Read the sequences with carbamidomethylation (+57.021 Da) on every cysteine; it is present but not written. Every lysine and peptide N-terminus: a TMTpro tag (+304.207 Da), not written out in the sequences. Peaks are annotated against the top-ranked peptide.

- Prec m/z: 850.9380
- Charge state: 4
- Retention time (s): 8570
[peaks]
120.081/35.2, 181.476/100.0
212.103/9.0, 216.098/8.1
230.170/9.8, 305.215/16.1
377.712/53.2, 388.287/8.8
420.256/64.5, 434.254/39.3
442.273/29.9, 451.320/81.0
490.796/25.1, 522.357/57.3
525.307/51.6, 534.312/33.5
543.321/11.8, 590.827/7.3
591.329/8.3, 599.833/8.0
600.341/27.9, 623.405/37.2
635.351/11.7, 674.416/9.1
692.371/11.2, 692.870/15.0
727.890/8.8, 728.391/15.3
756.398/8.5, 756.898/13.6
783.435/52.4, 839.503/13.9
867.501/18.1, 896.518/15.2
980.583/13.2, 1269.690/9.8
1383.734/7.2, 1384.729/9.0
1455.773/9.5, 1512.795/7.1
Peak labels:
451.320,y1
522.357,y2
623.405,y3
783.435,y4
896.518,y5
442.273,b1
543.321,b2
600.341,b3
377.712,b5++
867.501,b6
434.254,b6++
980.583,b7
490.796,b7++
534.312,b8++
599.833,b9++
1269.690,b10
635.351,b10++
1383.734,b11
692.371,b11++
727.890,b12++
756.398,b13++
525.307,b2-H2O
590.827,b9-H2O++
839.503,a6
212.103,internal-PN
216.098,internal-NT
120.081,Imm-F
305.215,whole tag
591.329,b9-H2O++ iso1
692.870,b11++ iso1
728.391,b12++ iso1
756.898,b13++ iso1
1384.729,b11 iso1
Candidates, best first:
1) HTGPGILSMANAGPNTN(+0.98)GSQFFICTAK (low)
2) HTGPGILSMAN(+0.98)AGPNTNGSQFFICTAK (low)
3) HTGPGILSMANAGPN(+0.98)TNGSQFFICTAK (very low)
Neutral mass: 3399.723 Da

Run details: Species listed for the study: Homo sapiens and Mus musculus. Sample conditions: run type: fraction series; material: hippocampus; tmt channels: wild type and Crbn knockout mice (4 each); fraction: 10. Proteins were cut into peptides with trypsin. Peptides were fragmented with HCD and the spectra were recorded on Orbitrap Eclipse.